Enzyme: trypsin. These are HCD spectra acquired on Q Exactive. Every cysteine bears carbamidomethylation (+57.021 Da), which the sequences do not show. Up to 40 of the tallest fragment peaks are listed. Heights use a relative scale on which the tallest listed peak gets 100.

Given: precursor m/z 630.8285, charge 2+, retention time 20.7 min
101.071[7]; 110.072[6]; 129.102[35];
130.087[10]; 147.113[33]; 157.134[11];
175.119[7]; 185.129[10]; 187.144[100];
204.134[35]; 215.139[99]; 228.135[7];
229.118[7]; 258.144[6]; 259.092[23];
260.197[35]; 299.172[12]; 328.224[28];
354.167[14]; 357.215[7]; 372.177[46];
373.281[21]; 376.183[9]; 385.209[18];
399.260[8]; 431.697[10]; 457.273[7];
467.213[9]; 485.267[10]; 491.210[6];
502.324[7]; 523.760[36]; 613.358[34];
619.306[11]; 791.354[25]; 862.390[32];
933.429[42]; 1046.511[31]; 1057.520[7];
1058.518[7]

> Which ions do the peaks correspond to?
147.113,y(1) +K
204.134,y(2) +G
376.183,y(4) +GD
491.210,y(5) +D
619.306,y(6) +K
791.354,y(8) +GD
862.390,y(9) +A
431.697,y(9)++
933.429,y(10) +A
467.213,y(10)++
1046.511,y(11) +L
523.760,y(11)++
215.139,b(2) +TL
328.224,b(3) +L
399.260,b(4) +A
1057.520,b(11)
129.102,y(1)-H2O
130.087,y(1)-NH3
187.144,a(2)
157.134,int LA-CO
185.129,int LA
1058.518,b(11) 13C

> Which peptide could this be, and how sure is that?
TLLAAGDKDGDGK [99%]

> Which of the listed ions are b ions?
b2, b3, b4 and b11.

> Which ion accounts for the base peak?
The peak at m/z 187.144 is the ion a(2), which here means the first 2 residues (TL), charge 1+, minus CO.

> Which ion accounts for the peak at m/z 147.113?
The signal at m/z 147.113 is annotated y(1): the last residue (K), charge 1+.